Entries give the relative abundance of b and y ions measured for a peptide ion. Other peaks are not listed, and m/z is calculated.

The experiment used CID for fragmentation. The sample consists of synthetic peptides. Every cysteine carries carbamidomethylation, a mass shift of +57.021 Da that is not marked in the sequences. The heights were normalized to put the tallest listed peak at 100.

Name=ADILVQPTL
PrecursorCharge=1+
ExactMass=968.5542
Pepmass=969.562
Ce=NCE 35
300.155:4 = b3
330.202:5 = y3
413.239:12 = b4
458.261:26 = y4
512.308:38 = b5
557.329:5 = y5
640.366:100 = b6
670.413:2 = y6
737.419:3 = b7
783.497:2 = y7
838.467:13 = b8

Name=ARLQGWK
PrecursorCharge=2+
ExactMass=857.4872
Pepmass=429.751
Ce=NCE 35
147.113:22 = y1
228.146:7 = b2
235.148:1 = b4^2
263.658:1 = b5^2
316.182:3 = y5^2
333.192:15 = y2
341.230:6 = b3
356.698:14 = b6^2
390.214:23 = y3
394.232:10 = y6^2
469.288:31 = b4
518.272:6 = y4
526.310:37 = b5
631.356:15 = y5
712.389:100 = b6
787.457:1 = y6

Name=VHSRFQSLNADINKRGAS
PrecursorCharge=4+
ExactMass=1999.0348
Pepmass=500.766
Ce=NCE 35
173.440:1 = y5^3
177.087:1 = y2
195.608:1 = y4^2
211.454:1 = y6^3
234.108:1 = y3
237.135:27 = b2
240.638:1 = b4^2
249.149:1 = y7^3
259.656:1 = y5^2
281.480:1 = b7^3
311.170:1 = y9^3
314.172:1 = b5^2
316.677:6 = y6^2
324.167:1 = b3
349.184:1 = y10^3
357.189:1 = b9^3
373.219:100 = y7^2
378.201:4 = b6^2
380.868:1 = b10^3
386.879:1 = y11^3
390.210:3 = y4
415.890:1 = y12^3
419.211:1 = b11^3
421.717:3 = b7^2
430.733:2 = y8^2
456.905:1 = b12^3
466.251:5 = y9^2
478.259:5 = b8^2
480.268:2 = b4
518.305:6 = y5
523.273:4 = y10^2
535.281:7 = b9^2
559.632:12 = y15^3
570.799:9 = b10^2
579.815:6 = y11^2
623.331:8 = y12^2
627.336:2 = b5
628.313:41 = b11^2
632.338:17 = b17^3
632.347:17 = y6
634.329:47 = y17^3
684.855:2 = b12^2
687.360:1 = y13^2
741.876:1 = b13^2
745.432:3 = y7
755.395:2 = b6
760.894:1 = y14^2
838.945:1 = y15^2
842.427:1 = b7
860.458:1 = y8
882.461:1 = y16^2
931.496:1 = y9
955.511:1 = b8
1045.538:1 = y10
1069.554:1 = b9
1140.591:1 = b10
1158.623:1 = y11
1255.618:1 = b11